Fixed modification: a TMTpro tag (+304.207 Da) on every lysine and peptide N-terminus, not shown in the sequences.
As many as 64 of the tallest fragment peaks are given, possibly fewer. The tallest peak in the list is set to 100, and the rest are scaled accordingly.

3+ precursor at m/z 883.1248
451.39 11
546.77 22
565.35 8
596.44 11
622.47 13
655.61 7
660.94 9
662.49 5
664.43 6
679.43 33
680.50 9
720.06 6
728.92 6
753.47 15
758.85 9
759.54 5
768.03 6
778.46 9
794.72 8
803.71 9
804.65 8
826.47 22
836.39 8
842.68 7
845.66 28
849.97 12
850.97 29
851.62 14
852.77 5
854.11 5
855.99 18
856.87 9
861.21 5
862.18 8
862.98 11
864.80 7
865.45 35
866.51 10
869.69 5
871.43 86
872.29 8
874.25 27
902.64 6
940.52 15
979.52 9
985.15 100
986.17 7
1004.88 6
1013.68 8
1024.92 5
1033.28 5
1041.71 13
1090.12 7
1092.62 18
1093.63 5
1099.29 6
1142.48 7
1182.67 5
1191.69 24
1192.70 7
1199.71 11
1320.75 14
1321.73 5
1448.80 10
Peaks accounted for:
mz,ion
451.39,y1 +K
565.35,y2 +N
622.47,y3 +G
679.43,y4 +G
826.47,y5 +F
940.52,y6 +N
1041.71,y7 +T
1199.71,y9 +GT
664.43,y10^2 +Q
728.92,y11^2 +E
778.46,y12^2 +V
851.62,b5
979.52,b6 +Q
1092.62,b7 +I
1191.69,b8 +V
596.44,b8^2
1320.75,b9 +E
660.94,b9^2
1448.80,b10 +Q
753.47,b11^2 +G
985.15,b15^2
1013.68,b16^2 +G
1099.29,b18^2 +GN
662.49,y4-NH3
1182.67,y9-NH3
720.06,y11-H2O^2
845.66,b13-H2O^2
902.64,b14-H2O^2
1033.28,b17-H2O^2
1090.12,b18-H2O^2
680.50,y4 M+1
852.77,b5 M+1
1093.63,b7 M+1
1192.70,b8 M+1
1321.73,b9 M+1
Putative peptide: VDM(ox)QGQIVEQGTTNFGGNK, very strong
Modified residues: oxidation on M3
Calculated monoisotopic mass: 2646.3569 Da
Intensity explained: 55%
Cleavages seen: 14 of 18
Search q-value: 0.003
Source protein: Protein hu-li tai shao (hts, Q02645)
Protein's organism: Drosophila melanogaster
Measured neutral mass: 2646.353 Da

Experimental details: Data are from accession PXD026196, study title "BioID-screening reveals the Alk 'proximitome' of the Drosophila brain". The sample was taken from Drosophila melanogaster. Sample conditions: material: larval brain; extract: streptavidin pull-down of biotinylated proteins. The protease here was trypsin. Fragmentation was carried out by CID, with Orbitrap Fusion Lumos as the instrument. Expect fragment mass errors of up to 0.5 m/z.